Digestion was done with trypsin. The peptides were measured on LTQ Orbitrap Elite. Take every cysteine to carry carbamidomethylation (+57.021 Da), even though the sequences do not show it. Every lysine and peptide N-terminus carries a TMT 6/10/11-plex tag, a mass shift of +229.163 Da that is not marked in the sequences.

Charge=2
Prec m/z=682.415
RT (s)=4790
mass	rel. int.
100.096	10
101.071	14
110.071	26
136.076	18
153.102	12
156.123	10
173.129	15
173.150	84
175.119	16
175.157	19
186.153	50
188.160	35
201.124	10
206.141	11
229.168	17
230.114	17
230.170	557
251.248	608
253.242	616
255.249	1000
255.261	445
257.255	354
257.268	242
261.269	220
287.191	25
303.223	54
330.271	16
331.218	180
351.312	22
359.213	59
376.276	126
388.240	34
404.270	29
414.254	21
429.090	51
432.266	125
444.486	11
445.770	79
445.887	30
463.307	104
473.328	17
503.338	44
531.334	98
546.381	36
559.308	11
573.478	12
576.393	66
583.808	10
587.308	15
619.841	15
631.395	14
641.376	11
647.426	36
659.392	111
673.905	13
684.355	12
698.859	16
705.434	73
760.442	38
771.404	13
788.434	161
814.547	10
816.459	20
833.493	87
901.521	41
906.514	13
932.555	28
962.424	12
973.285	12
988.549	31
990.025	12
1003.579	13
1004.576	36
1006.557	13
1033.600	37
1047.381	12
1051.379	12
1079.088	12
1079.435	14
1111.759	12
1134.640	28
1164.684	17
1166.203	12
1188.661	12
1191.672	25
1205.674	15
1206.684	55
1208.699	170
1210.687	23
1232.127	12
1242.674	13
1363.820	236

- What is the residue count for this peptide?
  The peptide has 8 residues.

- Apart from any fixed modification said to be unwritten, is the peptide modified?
  No, there is none to report.

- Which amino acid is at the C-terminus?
  K (lysine).

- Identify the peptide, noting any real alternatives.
  #1 TTVQELSK - 0.99

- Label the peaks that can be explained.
    376.276 y1+
  463.307 y2+
  576.393 y3+
  705.434 y4+
  833.493 y5+
  932.555 y6+
  1033.600 y7+
  331.218 b1+
  432.266 b2+
  531.334 b3+
  659.392 b4+
  788.434 b5+
  901.521 b6+
  988.549 b7+
  816.459 y5-NH3+
  414.254 b2-H2O+
  641.376 b4-H2O+
  771.404 b5-NH3+
  303.223 a1+
  404.270 a2+
  503.338 a3+
  631.395 a4+
  760.442 a5+
  673.905 precursor-NH3++
  1363.820 precursor+
  101.071 immonium Q
  230.170 tag ion